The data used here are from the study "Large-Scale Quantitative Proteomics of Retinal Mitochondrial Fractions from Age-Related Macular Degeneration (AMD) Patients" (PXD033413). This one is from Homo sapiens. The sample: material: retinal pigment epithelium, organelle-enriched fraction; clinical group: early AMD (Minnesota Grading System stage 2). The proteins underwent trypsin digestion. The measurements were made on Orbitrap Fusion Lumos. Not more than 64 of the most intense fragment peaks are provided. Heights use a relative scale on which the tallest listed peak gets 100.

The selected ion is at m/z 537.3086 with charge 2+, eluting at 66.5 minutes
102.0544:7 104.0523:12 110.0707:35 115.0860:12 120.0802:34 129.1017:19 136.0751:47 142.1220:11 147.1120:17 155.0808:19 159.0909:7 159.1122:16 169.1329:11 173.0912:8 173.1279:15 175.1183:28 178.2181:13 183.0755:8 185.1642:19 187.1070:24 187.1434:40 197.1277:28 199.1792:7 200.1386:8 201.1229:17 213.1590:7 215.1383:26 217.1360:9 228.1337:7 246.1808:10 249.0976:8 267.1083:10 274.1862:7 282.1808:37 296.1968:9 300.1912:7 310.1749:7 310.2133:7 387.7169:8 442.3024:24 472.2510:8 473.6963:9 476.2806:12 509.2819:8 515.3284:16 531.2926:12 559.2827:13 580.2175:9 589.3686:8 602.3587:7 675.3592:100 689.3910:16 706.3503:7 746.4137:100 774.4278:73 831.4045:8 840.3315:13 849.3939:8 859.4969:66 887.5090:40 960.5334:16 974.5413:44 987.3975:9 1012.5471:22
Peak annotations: 175.1183 -> y1 +R | 274.1862 -> y2 +V | 515.3284 -> y4 +QI | 675.3592 -> y5 +C[Carbamidomethyl] | 774.4278 -> y6 +V | 387.7169 -> y6(2+) | 887.5090 -> y7 +L | 974.5413 -> y8 +S | 187.1070 -> b2 +VS | 300.1912 -> b3 +L | 282.1808 -> b3-H2O | 159.1122 -> a2
Top candidate: VSLVC[Carbamidomethyl]QIVR [99%]
PTMs: carbamidomethylation on C5
Elemental formula: C46H84N14O13S
Share of listed intensity explained: 32%
Backbone bonds with an ion: 7 of 8
Source protein: Dedicator of cytokinesis protein 5 (DOCK5, Q9H7D0)
Neutral mass: 1072.603 Da
Stretches of unproven order: Q6-I7
Likely interfering peptide: LTIGSNLSIR, charge 2, m/z 537.32; its peaks: 215.1383 -> b2 | 602.3587 -> y5 | 689.3910 -> y6 | 746.4137 -> y7 | 859.4969 -> y8